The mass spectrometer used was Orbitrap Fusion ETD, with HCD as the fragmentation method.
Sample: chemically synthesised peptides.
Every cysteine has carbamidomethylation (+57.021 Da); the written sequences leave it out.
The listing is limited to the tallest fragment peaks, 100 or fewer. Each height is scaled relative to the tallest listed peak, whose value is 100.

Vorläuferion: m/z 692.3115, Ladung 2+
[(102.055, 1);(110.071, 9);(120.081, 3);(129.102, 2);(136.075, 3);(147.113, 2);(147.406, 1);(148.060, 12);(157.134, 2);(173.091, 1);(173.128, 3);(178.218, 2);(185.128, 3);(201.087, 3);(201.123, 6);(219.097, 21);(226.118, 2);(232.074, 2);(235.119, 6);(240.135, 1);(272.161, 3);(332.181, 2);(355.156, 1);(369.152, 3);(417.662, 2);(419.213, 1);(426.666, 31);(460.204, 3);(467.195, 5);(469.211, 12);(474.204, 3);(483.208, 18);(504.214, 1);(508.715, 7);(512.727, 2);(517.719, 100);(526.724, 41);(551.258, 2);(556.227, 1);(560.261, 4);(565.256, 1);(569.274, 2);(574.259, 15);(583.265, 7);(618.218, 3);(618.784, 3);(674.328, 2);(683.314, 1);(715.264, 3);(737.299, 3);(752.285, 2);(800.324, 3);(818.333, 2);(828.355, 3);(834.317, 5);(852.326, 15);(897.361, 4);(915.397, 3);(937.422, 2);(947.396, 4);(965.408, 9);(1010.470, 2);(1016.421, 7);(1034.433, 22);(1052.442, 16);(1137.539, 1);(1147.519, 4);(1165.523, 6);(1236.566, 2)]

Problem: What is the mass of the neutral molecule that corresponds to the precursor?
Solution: 1382.608 Da. Working: subtract the proton mass 1.00728 from the m/z, then multiply by 2.

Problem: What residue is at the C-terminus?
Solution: Glutamate, written E.

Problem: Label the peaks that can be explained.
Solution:
  148.060 y1 +E
  219.097 y2 +A
  332.181 y3 +L
  419.213 y4 +S
  235.119 b2 +HP
  737.299 b6
  369.152 b6^2
  852.326 b7 +D
  426.666 b7^2
  965.408 b8 +I
  483.208 b8^2
  1052.442 b9 +S
  526.724 b9^2
  1165.523 b10 +L
  583.265 b10^2
  1236.566 b11 +A
  618.784 b11^2
  201.087 y2-18
  556.227 b5-18
  834.317 b7-18
  417.662 b7-18^2
  947.396 b8-18
  474.204 b8-18^2
  1034.433 b9-18
  517.719 b9-18^2
  1147.519 b10-18
  937.422 a8
  1137.539 a10
  157.134 LA-28 internal
  173.128 IS-28 internal
  185.128 LA internal
  201.123 IS internal
  272.161 SLA internal
  715.264 PSHDYD internal
  102.055 immonium E
  110.071 immonium H
  136.075 immonium Y

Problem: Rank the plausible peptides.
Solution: HPSHDYDISLAE
ID confidence: 0.99

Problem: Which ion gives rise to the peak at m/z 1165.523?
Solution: What appears at m/z 1165.523 is b10, namely the first 10 residues (HPSHDYDISL), charge 1+.